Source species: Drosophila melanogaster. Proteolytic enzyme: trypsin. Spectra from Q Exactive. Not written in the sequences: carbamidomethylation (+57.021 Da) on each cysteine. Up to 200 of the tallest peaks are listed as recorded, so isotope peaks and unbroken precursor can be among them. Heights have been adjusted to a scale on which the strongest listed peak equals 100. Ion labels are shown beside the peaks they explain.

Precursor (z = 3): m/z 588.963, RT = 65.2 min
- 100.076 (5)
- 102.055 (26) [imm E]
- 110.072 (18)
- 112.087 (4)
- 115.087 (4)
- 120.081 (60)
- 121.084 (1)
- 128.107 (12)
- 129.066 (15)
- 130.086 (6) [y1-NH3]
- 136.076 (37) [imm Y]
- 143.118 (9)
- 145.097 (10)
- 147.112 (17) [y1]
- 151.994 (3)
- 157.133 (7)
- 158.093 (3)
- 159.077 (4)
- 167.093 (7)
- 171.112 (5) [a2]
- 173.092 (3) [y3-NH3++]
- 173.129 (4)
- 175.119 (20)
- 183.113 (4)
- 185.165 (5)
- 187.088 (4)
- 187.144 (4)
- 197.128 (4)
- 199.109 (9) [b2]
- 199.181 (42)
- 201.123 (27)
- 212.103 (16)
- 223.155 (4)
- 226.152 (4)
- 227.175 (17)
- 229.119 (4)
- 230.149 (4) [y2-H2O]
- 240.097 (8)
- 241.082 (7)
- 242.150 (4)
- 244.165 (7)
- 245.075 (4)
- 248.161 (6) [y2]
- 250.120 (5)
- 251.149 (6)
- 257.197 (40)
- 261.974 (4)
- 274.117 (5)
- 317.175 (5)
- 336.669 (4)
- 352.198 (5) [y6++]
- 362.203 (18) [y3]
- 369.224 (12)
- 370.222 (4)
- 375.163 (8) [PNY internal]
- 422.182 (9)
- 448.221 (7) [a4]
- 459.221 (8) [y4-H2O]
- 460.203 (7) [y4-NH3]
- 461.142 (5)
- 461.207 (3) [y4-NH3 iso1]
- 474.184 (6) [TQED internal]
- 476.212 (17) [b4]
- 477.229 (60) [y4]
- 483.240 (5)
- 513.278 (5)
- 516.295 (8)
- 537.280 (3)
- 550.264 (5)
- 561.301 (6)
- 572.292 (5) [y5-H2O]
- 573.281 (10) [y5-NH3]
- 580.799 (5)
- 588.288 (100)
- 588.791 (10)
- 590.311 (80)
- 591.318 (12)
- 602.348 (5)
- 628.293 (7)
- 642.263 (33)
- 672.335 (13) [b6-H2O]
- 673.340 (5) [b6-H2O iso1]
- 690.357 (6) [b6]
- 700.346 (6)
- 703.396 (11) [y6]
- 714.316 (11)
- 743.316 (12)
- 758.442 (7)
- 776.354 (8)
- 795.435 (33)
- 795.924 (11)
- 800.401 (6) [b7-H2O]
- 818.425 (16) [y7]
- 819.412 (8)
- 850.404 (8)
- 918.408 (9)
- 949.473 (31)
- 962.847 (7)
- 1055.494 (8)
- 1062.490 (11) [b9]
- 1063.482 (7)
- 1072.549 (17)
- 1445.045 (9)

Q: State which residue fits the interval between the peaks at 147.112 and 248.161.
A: The gap equals 101.049 and corresponds to threonine (T), which has a residue mass of 101.048.

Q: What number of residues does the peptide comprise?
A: Its length is 15 residues.

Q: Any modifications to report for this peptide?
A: No.

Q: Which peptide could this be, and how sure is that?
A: TPNYLTQEDILDNTK
Confidence: 0.90

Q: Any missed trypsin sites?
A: None.

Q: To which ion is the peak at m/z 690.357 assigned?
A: That peak, m/z 690.357, is b6: the first 6 residues (TPNYLT), charge 1+.

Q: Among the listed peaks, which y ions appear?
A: y1, y2, y3, y4, y6 and y7.